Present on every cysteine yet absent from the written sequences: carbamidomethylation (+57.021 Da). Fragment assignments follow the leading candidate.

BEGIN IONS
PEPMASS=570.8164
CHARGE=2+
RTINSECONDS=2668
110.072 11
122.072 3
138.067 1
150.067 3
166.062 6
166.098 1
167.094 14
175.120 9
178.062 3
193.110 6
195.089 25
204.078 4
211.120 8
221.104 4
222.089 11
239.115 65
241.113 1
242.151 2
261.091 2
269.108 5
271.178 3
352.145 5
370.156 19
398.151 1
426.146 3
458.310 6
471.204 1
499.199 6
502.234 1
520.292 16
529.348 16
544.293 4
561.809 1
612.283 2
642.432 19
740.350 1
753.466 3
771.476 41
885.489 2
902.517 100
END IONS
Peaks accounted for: 175.12 y1 +R, 458.31 y4 +GLL, 529.35 y5 +A, 642.43 y6 +I, 771.48 y7 +E, 902.52 y8 +M, 520.29 y9++ +H, 239.12 b2 +TH, 370.16 b3 +M, 499.20 b4 +E, 612.28 b5 +I, 740.35 b7 +AG, 271.18 y2-NH3, 753.47 y7-H2O, 885.49 y8-NH3, 221.10 b2-H2O, 352.15 b3-H2O, 211.12 a2, 471.20 a4, 561.81 parent-H2O++, 241.11 HM-CO internal, 242.15 IAG internal, 261.09 ME internal, 269.11 HM internal, 398.15 HME internal, 110.07 imm(H)
Top hit: THMEIAGLLR, 99%
Elemental formula: C49H85N15O14S | Precursor mass error: +5.4 ppm | Backbone bonds with an ion: 8 of 9 | Source protein: KN motif and ankyrin repeat domain-containing protein 4 (KANK4, Q5T7N3) | Position in protein: 975-984 | Protein's organism: Homo sapiens | Observed mass: 1139.618 Da | Stretches of unproven order: none

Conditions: The sample was sourced from Homo sapiens. Fragmented using HCD.